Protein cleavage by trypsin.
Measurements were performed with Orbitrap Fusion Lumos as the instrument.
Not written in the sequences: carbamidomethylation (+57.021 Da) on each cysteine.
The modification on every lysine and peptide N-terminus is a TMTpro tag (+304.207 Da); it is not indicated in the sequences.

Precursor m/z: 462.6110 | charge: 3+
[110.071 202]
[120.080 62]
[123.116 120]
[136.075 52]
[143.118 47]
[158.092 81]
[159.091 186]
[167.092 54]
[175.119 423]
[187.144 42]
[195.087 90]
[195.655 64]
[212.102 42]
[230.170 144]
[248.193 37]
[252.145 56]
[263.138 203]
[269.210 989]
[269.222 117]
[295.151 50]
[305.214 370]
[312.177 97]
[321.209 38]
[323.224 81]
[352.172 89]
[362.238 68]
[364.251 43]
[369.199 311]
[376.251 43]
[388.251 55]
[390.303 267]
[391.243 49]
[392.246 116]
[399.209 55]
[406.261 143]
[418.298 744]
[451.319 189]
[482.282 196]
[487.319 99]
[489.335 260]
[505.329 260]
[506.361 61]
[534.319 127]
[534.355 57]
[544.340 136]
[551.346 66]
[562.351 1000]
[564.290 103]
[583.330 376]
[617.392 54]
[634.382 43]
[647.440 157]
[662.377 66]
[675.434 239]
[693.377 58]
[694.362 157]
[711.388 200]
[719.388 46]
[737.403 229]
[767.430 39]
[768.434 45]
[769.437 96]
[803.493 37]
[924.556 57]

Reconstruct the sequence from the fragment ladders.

The precursor is at m/z 462.6110, its charge is 3+, and its neutral mass is 1384.811 Da.

Starting from water plus a proton (19.018), the y series reads from the C-terminus:
y1 175.119: +156.101 = R
y2 312.177: +137.058 = H
y3 369.199: +57.022 = G
y4 482.282: +113.083 = L/I
y5 583.330: +101.048 = T
y6 711.388: +128.058 = Q
Last y ion to MH+: 674.43 = a gap (residues unknown)

Starting from a proton (1.007), the b series reads from the N-terminus:
b1 418.298: +417.291 = L/I with the terminal +304.21
b2 505.329: +87.031 = S
b3 562.351: +57.022 = G
b4 675.434: +113.083 = L/I
b5 803.493: +128.059 = Q

The peptide ISGIQTIGHR is the match, with a theoretical mass of 1384.811 Da. Note that the steps do not separate L from I.

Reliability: 99%
Fragment assignments:
mz,ion
110.071,imm. H
158.092,y1-NH3
167.092,GH-CO internal
175.119,y1
195.087,GH internal
295.151,y2-NH3
305.214,cleaved tag
312.177,y2
352.172,y3-NH3
369.199,y3
390.303,a1
418.298,b1
482.282,y4
487.319,b2-H2O
505.329,b2
534.355,a3
544.340,b3-H2O
562.351,b3
583.330,y5
647.440,a4
675.434,b4
693.377,y6-H2O
694.362,y6-NH3
711.388,y6
803.493,b5